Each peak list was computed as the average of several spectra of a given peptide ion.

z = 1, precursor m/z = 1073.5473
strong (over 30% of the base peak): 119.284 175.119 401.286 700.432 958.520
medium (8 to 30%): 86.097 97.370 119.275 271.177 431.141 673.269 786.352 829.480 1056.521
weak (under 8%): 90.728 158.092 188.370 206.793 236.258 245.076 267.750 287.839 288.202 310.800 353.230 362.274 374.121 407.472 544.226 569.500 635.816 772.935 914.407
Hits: {"DEEGLEIIR": 0.99}
Modifications: none; Theoretical neutral mass: 1072.5401 Da; Species: Escherichia coli; Order not shown by the fragments: none
Fragment ions: 86.097 [L/I immonium], 175.119 [y1], 245.076 [b2], 288.202 [y2], 374.121 [b3], 401.286 [y3], 431.141 [b4], 544.226 [b5], 673.269 [b6], 700.432 [y6], 786.352 [b7], 829.480 [y7], 958.520 [y8], 1056.521 [precursor-NH3]

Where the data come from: Sample origin: Escherichia coli. Fragmented by HCD.